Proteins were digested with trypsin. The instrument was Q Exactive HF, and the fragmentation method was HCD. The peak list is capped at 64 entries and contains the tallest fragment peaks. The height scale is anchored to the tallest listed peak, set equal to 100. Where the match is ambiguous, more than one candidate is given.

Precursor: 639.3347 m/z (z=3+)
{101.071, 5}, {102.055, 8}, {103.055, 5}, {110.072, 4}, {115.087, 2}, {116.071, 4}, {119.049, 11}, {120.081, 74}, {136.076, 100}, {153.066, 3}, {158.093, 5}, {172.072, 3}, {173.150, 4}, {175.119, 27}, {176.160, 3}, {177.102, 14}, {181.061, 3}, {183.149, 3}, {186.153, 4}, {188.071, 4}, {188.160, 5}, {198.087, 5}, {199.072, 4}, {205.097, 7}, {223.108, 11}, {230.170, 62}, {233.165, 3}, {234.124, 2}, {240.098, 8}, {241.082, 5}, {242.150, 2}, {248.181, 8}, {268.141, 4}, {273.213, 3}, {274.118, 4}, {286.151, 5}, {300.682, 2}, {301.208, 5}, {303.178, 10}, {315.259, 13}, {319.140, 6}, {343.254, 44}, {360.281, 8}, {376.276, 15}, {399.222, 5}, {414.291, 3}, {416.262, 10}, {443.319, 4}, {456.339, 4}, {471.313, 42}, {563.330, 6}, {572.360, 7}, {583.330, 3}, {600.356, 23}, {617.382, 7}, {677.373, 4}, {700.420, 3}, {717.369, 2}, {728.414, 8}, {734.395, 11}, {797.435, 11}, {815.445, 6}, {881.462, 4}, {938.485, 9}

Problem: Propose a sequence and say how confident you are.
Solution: (+229.16)-LQEQSYGFGNFIQR
Reliability: 0.99

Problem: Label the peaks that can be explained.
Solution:
  101.07 imm. Q
  102.06 imm. E
  120.08 imm. F
  136.08 imm. Y
  158.09 y1-NH3
  172.07 int GN
  175.12 y1
  177.10 int GF-CO
  205.10 int GF
  230.17 cleaved tag
  242.15 int IQ
  286.15 y2-NH3
  303.18 y2
  315.26 a1
  319.14 int FGN
  343.25 b1
  416.26 y3
  443.32 a2
  471.31 b2
  563.33 y4
  572.36 a3
  583.33 b3-NH3
  600.36 b3
  677.37 y5
  700.42 a4
  717.37 y6-NH3
  728.41 b4
  734.40 y6
  797.44 b5-H2O
  815.45 b5
  881.46 y7
  938.49 y8

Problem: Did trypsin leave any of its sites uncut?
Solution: Missed sites: 0.

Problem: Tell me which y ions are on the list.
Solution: y1, y2, y3, y4, y5, y6, y7 and y8.

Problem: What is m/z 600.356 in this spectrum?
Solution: Identity of m/z 600.356: b3 - the first 3 residues (LQE), charge 1+.

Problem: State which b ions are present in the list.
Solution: b1, b2, b3, b4 and b5.